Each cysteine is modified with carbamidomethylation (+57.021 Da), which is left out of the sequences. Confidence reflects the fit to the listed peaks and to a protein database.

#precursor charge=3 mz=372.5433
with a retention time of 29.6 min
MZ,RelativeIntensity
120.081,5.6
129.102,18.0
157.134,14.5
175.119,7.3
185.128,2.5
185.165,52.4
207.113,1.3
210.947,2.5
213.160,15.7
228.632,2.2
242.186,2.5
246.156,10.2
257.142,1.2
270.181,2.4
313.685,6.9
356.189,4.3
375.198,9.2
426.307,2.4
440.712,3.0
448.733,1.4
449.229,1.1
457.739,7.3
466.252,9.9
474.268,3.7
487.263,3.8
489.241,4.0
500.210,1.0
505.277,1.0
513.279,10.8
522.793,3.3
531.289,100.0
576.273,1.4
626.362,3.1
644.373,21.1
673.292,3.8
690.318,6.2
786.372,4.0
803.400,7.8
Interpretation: ALKLNSNEAR (high, 99%)
Modifications: none
Formula: C46H82N16O16
Theoretical neutral mass: 1114.6095 Da
Bond coverage: 9 of 9
Organism: Homo sapiens
Precursor neutral mass: 1114.608 Da
Interpreted peaks: a2 157.134, y1 175.119, b2 185.128, y2 246.156, y3 375.198, b4 426.307, y8-NH3(2+) 457.739, y8(2+) 466.252, y4 489.241, y9(2+) 522.793, y5 576.273, y6-NH3 673.292, y6 690.318, y7-NH3 786.372, y7 803.400

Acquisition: The analysed material came from Homo sapiens. Sample details: material: cultured breast cancer cells; fraction: 01. The proteins had been digested by trypsin. Method used for fragmentation: HCD.